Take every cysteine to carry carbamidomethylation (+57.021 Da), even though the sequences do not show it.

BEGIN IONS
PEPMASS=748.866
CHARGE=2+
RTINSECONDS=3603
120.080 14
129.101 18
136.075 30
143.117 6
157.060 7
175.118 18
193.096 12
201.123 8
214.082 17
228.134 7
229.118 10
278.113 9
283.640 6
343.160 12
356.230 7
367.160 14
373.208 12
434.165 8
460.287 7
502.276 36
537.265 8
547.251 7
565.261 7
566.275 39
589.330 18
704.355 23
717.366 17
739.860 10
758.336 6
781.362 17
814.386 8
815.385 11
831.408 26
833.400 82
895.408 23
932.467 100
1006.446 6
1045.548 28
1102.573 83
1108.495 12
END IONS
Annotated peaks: 136.075 imm Y, 157.060 b2-18, 175.118 y1, 201.123 VE-28 internal, 214.082 b3-18, 229.118 VE internal, 278.113 GYG internal, 434.165 b5-18, 460.287 y4, 537.265 a6, 547.251 b6-18, 565.261 b6, 589.330 y5, 704.355 y6, 739.860 precursor-18^2, 815.385 y7-18, 833.400 y7, 932.467 y8, 1045.548 y9, 1102.573 y10
Suggested sequence: SSGYGLVEDETLAR, probability 99%
Modified residues: none
Molecular formula: C63H101N17O25
Intensity explained: 62%
Bonds covered: 8 of 13
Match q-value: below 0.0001
Protein match: Fibrillin protein 5 (KIW84_071323, A0A9D4ZUN4)
Protein positions: 65-78
Measured neutral mass: 1495.717 Da

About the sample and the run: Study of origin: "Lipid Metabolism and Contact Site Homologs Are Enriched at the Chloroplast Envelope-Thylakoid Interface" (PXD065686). The sample material stems from Lathyrus oleraceus. Sample conditions: material: chloroplast membrane fraction; extract: sucrose gradient membrane fraction, in-gel tryptic digest. Protein digestion was performed with trypsin. Source instrument: Orbitrap Eclipse.